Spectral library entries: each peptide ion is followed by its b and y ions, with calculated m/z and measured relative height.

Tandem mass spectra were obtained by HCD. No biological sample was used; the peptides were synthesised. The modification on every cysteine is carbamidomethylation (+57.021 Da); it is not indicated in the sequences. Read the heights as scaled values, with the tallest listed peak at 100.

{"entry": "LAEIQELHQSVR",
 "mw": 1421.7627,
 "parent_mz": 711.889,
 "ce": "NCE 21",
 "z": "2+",
 "mz": [175.119, 185.128, 274.187, 314.171, 361.219, 427.255, 489.278, 498.765, 555.314, 619.828, 626.337, 655.347, 684.356, 739.421, 797.440, 868.464, 934.499, 996.522, 1062.558, 1109.606, 1149.590, 1238.649, 1248.658],
 "rel_int": [38, 29, 11, 66, 43, 31, 66, 15, 96, 100, 94, 37, 34, 53, 29, 59, 36, 83, 24, 18, 7, 6, 12],
 "annotation": ["y1", "b2", "y2", "b3", "y3", "b4", "y4", "y8(2+)", "b5", "y10(2+)", "y5", "y11(2+)", "b6", "y6", "b7", "y7", "b8", "y8", "b9", "y9", "b10", "y10", "b11"]}

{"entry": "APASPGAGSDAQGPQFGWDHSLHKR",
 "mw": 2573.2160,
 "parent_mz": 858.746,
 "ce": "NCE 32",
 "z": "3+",
 "mz": [169.097, 175.119, 240.134, 303.214, 327.166, 389.228, 424.219, 440.273, 446.741, 481.241, 539.781, 552.278, 553.357, 568.291, 640.389, 641.826, 754.381, 777.448, 782.892, 811.358, 846.921, 882.440, 892.475, 939.953, 983.469, 1010.454, 1011.440, 1011.980, 1047.499, 1067.983, 1076.009, 1078.554, 1124.536, 1135.576, 1168.052, 1203.570, 1282.644, 1292.587, 1507.755, 1564.777, 1763.872],
 "rel_int": [49, 26, 24, 10, 33, 15, 2, 12, 2, 4, 2, 4, 6, 9, 13, 6, 11, 37, 22, 4, 5, 22, 11, 6, 6, 2, 1, 20, 11, 6, 22, 5, 100, 20, 13, 15, 10, 1, 5, 10, 2],
 "annotation": ["b2", "y1", "b3", "y2", "b4", "y6(2+)", "b5", "y3", "y7(2+)", "b6", "y8(2+)", "b7", "y4", "y9(2+)", "y5", "y10(2+)", "y12(2+)", "y6", "y13(2+)", "b10", "y14(2+)", "y15(2+)", "y7", "y16(2+)", "y17(2+)", "b12", "b21(2+)", "y18(2+)", "y19(2+)", "b22(2+)", "y20(2+)", "y8", "y21(2+)", "y9", "y22(2+)", "y23(2+)", "y10", "b15", "y12", "y13", "y15"]}

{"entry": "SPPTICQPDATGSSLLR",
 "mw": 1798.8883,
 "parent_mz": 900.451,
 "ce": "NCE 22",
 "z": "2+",
 "mz": [496.277, 784.366, 808.409, 856.935, 1016.537, 1144.596, 1304.626, 1615.811],
 "rel_int": [40, 40, 100, 40, 80, 20, 60, 40],
 "annotation": ["b5", "b7", "y15(2+)", "y16(2+)", "y10", "y11", "y12", "y15"]}

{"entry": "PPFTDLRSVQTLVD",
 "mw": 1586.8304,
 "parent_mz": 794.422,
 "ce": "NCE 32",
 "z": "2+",
 "mz": [134.045, 195.113, 233.113, 342.181, 507.274, 558.256, 571.304, 573.312, 621.828, 678.370, 727.904, 917.505, 1013.541, 1030.589, 1141.600, 1145.616, 1242.648, 1246.664, 1355.732, 1393.732, 1490.785],
 "rel_int": [8, 9, 22, 6, 11, 19, 28, 41, 69, 100, 51, 9, 9, 28, 17, 18, 12, 15, 9, 15, 24],
 "annotation": ["y1", "b2", "y2", "b3", "b9(2+)", "b5", "b10(2+)", "y10(2+)", "b11(2+)", "b12(2+)", "b13(2+)", "y8", "b9", "y9", "b10", "y10", "b11", "y11", "b12", "y12", "y13"]}

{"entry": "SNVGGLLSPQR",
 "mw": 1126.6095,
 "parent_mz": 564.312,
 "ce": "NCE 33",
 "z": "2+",
 "mz": [175.119, 202.082, 301.151, 358.172, 400.230, 415.194, 487.262, 528.278, 600.346, 641.362, 713.430, 770.452, 827.473, 926.542],
 "rel_int": [6, 98, 9, 2, 20, 1, 41, 4, 45, 2, 11, 28, 100, 24],
 "annotation": ["y1", "b2", "b3", "b4", "y3", "b5", "y4", "b6", "y5", "b7", "y6", "y7", "y8", "y9"]}

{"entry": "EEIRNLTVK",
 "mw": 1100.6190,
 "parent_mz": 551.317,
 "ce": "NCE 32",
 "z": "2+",
 "mz": [147.113, 246.181, 259.092, 347.229, 422.274, 428.730, 486.795, 574.356, 642.321, 730.457, 755.405, 843.541, 856.452, 955.521],
 "rel_int": [95, 33, 8, 12, 43, 12, 12, 8, 13, 8, 27, 11, 100, 77],
 "annotation": ["y1", "y2", "b2", "y3", "y7(2+)", "b7(2+)", "y8(2+)", "y5", "b5", "y6", "b6", "y7", "b7", "b8"]}

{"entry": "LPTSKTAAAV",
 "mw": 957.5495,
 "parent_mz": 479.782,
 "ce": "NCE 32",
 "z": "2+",
 "mz": [118.086, 189.123, 211.144, 260.160, 312.192, 350.205, 385.724, 399.224, 421.243, 423.240, 432.245, 527.319, 628.366, 647.372, 699.404, 748.420, 770.441, 841.478, 845.473],
 "rel_int": [29, 25, 13, 2, 3, 1, 3, 2, 3, 100, 1, 2, 2, 21, 4, 39, 9, 8, 18],
 "annotation": ["y1", "y2", "b2", "y3", "b3", "b7(2+)", "b8(2+)", "b4", "b9(2+)", "y9(2+)", "y5", "b5", "b6", "y7", "b7", "y8", "b8", "b9", "y9"]}

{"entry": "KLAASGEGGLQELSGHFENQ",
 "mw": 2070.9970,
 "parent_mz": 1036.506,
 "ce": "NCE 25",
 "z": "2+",
 "mz": [147.076, 261.119, 313.223, 384.261, 390.162, 471.293, 537.230, 657.357, 674.289, 714.378, 731.311, 768.394, 818.343, 841.928, 884.484, 906.450, 915.916, 931.427, 963.471, 972.458, 1012.542, 1060.469, 1141.585, 1188.528, 1254.669, 1341.701, 1415.655],
 "rel_int": [6, 12, 10, 15, 5, 11, 20, 21, 12, 6, 22, 34, 37, 41, 16, 70, 19, 20, 100, 24, 18, 14, 11, 11, 20, 10, 10],
 "annotation": ["y1", "y2", "b3", "b4", "y3", "b5", "y4", "b7", "y5", "b8", "y6", "b16(2+)", "y7", "b17(2+)", "b10", "b18(2+)", "y18(2+)", "y8", "b19(2+)", "y19(2+)", "b11", "y9", "b12", "y10", "b13", "b14", "y13"]}

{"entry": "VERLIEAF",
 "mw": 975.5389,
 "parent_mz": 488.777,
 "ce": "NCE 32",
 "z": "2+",
 "mz": [166.086, 229.118, 237.123, 306.197, 370.719, 385.219, 498.303, 611.388, 740.430, 748.435, 811.467, 877.478],
 "rel_int": [100, 2, 27, 2, 4, 10, 12, 27, 97, 6, 47, 5],
 "annotation": ["y1", "b2", "y2", "b5(2+)", "b6(2+)", "b3", "b4", "b5", "b6", "y6", "b7", "y7"]}

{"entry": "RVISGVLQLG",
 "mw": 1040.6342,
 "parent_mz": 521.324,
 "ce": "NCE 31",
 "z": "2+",
 "mz": [189.123, 306.695, 317.182, 363.237, 369.261, 427.266, 430.266, 456.293, 483.808, 513.314, 612.383, 725.467, 853.525],
 "rel_int": [33, 6, 5, 23, 3, 6, 1, 1, 6, 9, 91, 47, 100],
 "annotation": ["y2", "b6(2+)", "y3", "b7(2+)", "b3", "b8(2+)", "y4", "b4", "b9(2+)", "b5", "b6", "b7", "b8"]}

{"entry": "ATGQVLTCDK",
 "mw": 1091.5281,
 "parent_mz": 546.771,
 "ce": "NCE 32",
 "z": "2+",
 "mz": [147.113, 173.092, 262.140, 318.655, 358.172, 368.189, 422.170, 432.218, 457.241, 511.253, 523.218, 570.325, 636.302, 735.371, 863.429, 920.451, 1021.498],
 "rel_int": [5, 46, 11, 2, 15, 3, 31, 2, 7, 3, 74, 1, 100, 75, 7, 57, 3],
 "annotation": ["y1", "b2", "y2", "y5(2+)", "b4", "y6(2+)", "y3", "y7(2+)", "b5", "y9(2+)", "y4", "b6", "y5", "y6", "y7", "y8", "y9"]}

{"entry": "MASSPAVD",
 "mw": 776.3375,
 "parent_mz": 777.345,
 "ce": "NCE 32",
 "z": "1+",
 "mz": [203.085, 233.113, 290.117, 304.150, 377.149, 401.203, 488.235, 545.239, 644.307],
 "rel_int": [14, 22, 4, 4, 7, 100, 7, 13, 6],
 "annotation": ["b2", "y2", "b3", "y3", "b4", "y4", "y5", "b6", "b7"]}

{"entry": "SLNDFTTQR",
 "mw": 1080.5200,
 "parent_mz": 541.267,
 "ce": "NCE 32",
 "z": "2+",
 "mz": [175.119, 201.123, 303.178, 315.166, 384.188, 404.225, 430.193, 505.273, 652.341, 767.368, 881.411],
 "rel_int": [13, 43, 9, 4, 1, 24, 7, 57, 60, 40, 100],
 "annotation": ["y1", "b2", "y2", "b3", "y6(2+)", "y3", "b4", "y4", "y5", "y6", "y7"]}

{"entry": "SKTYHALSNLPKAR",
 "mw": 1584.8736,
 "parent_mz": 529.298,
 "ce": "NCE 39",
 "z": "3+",
 "mz": [175.119, 216.134, 236.156, 246.156, 309.156, 317.182, 344.674, 374.251, 393.235, 401.216, 444.732, 449.777, 471.304, 480.245, 485.296, 501.754, 553.825, 558.296, 584.388, 617.304, 635.357, 685.881, 688.341, 698.431, 785.463, 801.425, 888.457, 898.547, 969.584, 1002.500, 1106.643],
 "rel_int": [46, 17, 17, 9, 10, 4, 4, 10, 5, 4, 2, 2, 100, 2, 3, 5, 22, 2, 9, 7, 3, 4, 10, 10, 30, 4, 3, 19, 24, 8, 3],
 "annotation": ["y1", "b2", "y4(2+)", "y2", "b5(2+)", "b3", "b6(2+)", "y3", "y7(2+)", "b7(2+)", "b8(2+)", "y8(2+)", "y4", "b4", "y9(2+)", "b9(2+)", "y10(2+)", "b10(2+)", "y5", "b5", "y11(2+)", "y12(2+)", "b6", "y6", "y7", "b7", "b8", "y8", "y9", "b9", "y10"]}